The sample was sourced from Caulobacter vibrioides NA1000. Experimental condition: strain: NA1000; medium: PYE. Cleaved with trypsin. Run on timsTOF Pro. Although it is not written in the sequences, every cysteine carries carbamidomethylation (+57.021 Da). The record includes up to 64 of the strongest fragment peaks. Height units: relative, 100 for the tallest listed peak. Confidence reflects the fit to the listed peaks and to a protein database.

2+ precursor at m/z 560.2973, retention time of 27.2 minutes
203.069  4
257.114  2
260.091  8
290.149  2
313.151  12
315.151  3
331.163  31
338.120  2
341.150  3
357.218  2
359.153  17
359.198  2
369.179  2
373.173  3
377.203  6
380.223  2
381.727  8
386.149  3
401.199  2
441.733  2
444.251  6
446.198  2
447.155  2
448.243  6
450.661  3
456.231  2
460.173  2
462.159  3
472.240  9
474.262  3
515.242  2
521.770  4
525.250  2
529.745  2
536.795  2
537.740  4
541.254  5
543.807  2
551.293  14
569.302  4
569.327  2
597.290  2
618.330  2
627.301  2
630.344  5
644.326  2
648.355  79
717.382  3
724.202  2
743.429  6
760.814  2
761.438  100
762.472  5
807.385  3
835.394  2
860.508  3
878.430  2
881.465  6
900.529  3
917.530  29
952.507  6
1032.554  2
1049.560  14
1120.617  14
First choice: SDGVISLAETK
Match confidence: very high, 99%
Elemental formula: C47H82N12O19 | Theoretical neutral mass: 1118.5819 Da | Intensity explained: 67% | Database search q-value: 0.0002 | From protein: TonB-dependent receptor (CCNA_03248, A0A0H3CB68) | Protein positions: 556-566 | Species: Caulobacter vibrioides | Neutral mass: 1118.580 Da | Termini: one end was not made by the enzyme
Ions assigned:
203.069  4 b2
257.114  2 ?
260.091  8 b3
290.149  2 ?
313.151  12 ?
315.151  3 ?
331.163  31 a4
338.120  2 ?
341.150  3 b4-H2O
357.218  2 ?
359.153  17 b4
359.198  2 y3-H2O
369.179  2 ?
373.173  3 ?
377.203  6 y3
380.223  2 ?
381.727  8 ?
386.149  3 ?
401.199  2 ?
441.733  2 ?
444.251  6 ?
446.198  2 ?
447.155  2 ?
448.243  6 y4
450.661  3 ?
456.231  2 ?
460.173  2 ?
462.159  3 ?
472.240  9 b5
474.262  3 ?
515.242  2 ?
521.770  4 ?
525.250  2 ?
529.745  2 ?
536.795  2 ?
537.740  4 ?
541.254  5 b6-H2O
543.807  2 ?
551.293  14 p-H2O++
569.302  4 ?
569.327  2 ?
597.290  2 ?
618.330  2 ?
627.301  2 ?
630.344  5 y6-H2O
644.326  2 ?
648.355  79 y6
717.382  3 ?
724.202  2 ?
743.429  6 y7-H2O
760.814  2 ?
761.438  100 y7
762.472  5 ?
807.385  3 ?
835.394  2 ?
860.508  3 y8
878.430  2 ?
881.465  6 ?
900.529  3 ?
917.530  29 y9
952.507  6 ?
1032.554  2 y10
1049.560  14 ?
1120.617  14 ?